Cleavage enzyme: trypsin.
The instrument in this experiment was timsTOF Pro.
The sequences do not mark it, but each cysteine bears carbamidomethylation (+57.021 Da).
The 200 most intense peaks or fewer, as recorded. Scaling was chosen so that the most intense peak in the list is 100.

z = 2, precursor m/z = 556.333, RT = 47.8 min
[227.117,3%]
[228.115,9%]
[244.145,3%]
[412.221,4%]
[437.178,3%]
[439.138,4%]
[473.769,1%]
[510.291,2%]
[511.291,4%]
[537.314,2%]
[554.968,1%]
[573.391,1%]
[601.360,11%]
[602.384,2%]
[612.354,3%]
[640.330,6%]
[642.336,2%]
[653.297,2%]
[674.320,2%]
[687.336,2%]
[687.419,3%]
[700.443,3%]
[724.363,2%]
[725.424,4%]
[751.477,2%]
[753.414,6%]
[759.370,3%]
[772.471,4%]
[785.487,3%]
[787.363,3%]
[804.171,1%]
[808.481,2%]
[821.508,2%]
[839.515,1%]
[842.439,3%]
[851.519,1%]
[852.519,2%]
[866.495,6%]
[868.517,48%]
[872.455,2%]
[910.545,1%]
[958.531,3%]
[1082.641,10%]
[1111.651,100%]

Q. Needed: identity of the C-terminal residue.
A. R (arginine).

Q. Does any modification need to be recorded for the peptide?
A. No, nothing to report.

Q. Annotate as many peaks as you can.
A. {"601.360": "y5", "868.517": "y8 +PAV", "412.221": "b4", "511.291": "b5 +V", "640.330": "b6 +E", "753.414": "b7 +L", "866.495": "b8 +L", "725.424": "a7"}

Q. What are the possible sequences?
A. SRPAVELLAR (near certain, 99%)

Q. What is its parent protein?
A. Trans-aconitate 2-methyltransferase (tam, Q8XAZ2), residues 17 to 26.

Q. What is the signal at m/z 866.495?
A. Ion b8 is the peak at m/z 866.495: the first 8 residues (SRPAVELL), charge 1+.

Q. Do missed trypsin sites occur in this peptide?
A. None present.

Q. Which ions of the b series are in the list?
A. b4, b5, b6, b7 and b8.